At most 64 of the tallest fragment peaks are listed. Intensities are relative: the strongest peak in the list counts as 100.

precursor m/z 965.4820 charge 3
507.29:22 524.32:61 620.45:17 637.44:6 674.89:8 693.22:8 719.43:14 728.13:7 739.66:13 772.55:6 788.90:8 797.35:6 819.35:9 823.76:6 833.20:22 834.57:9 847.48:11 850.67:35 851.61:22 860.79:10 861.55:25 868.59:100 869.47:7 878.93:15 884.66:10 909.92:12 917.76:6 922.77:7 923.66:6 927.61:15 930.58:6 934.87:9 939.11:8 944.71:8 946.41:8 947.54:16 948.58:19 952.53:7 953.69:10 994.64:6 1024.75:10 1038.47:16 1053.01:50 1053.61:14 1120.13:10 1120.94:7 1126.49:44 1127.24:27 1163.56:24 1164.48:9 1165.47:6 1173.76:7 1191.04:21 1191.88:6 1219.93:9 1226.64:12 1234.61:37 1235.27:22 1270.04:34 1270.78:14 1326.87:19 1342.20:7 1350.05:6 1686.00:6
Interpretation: LEIASEFGVNLGADTTSRAN[+0.9840]GSVGGEITK
Confidence: probable
Runners-up: none
PTMs: deamidation on N20
Molecular formula: C122H200N34O47
Theoretical neutral mass: 2893.4305 Da
Neutral mass: 2893.424 Da
Peak assignments: 797.35 [y16^2+], 819.35 [a8], 833.20 [y17^2+], 847.48 [y9 or b8], 861.55 [y18^2+], 917.76 [y19^2+], 946.41 [b9], 1024.75 [y21^2+ or b20^2+], 1053.01 [y22^2+ or b21^2+], 1126.49 [y23^2+], 1173.76 [b11], 1191.04 [y24^2+], 1234.61 [y25^2+], 1270.04 [y26^2+], 1326.87 [y27^2+]

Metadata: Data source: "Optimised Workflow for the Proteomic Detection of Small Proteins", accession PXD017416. The sample was sourced from Bacillus subtilis subsp. subtilis str. 168. The sample: strain: 168 trp+; material: cells (intracellular proteins); extract: Lys-C digest; method: LTQ Orbitrap Elite, CID. Peptides were fragmented with CID. MS2 resolution: low (0.5 m/z tolerance).